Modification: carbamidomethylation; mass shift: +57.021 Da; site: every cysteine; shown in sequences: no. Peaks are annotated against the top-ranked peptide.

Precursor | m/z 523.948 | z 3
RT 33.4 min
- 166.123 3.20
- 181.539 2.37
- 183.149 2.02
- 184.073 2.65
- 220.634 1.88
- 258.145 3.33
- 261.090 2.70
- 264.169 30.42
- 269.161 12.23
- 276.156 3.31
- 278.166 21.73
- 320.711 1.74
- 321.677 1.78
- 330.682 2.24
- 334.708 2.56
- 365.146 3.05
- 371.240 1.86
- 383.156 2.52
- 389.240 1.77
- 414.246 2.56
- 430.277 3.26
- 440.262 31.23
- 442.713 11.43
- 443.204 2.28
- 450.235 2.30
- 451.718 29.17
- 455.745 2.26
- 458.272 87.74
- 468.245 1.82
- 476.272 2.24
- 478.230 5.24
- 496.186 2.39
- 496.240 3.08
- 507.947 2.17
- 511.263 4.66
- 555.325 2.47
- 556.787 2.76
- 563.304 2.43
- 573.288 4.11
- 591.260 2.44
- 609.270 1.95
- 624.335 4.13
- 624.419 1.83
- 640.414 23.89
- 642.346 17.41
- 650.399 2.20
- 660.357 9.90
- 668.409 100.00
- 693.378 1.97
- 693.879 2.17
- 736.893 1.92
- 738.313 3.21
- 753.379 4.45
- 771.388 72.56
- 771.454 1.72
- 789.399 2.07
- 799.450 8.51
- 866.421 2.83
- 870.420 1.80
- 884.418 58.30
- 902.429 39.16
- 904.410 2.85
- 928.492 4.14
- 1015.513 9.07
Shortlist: unassigned

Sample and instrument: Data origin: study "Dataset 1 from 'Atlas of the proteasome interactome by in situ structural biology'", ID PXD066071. Material from Homo sapiens was analysed. Cells crosslinked with SDA and UV, streptavidin pull-down, TEV elution, digestion; peptides fractionated by size exclusion (Superdex 30) then SCX; Orbitrap Eclipse, BoxCar acquisition, optional FAIMS. Conditions of this sample: treatment: in situ SDA crosslinking with UV; fraction: SEC fraction 9. Cleaved with trypsin. Spectrometer: Orbitrap Eclipse.